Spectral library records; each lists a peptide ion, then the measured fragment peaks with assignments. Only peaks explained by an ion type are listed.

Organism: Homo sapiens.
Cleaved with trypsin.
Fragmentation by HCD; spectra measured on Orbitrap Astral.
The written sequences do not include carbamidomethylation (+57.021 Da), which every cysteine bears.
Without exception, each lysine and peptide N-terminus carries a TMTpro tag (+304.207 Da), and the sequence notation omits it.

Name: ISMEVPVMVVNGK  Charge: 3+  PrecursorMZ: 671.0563
169.13 29 int(VP-28)
197.13 48 int(VP)
305.21 8 whole tag
328.17 24 int(PVM)
418.30 24 b1
451.32 27 y1
508.34 36 y2
622.38 46 y3
636.37 12 b3
688.40 11 y10^2+
721.45 15 y4
765.41 68 b4
846.47 9 b5-18
864.48 100 b5
1060.60 11 b7
Confidence in the match: near certain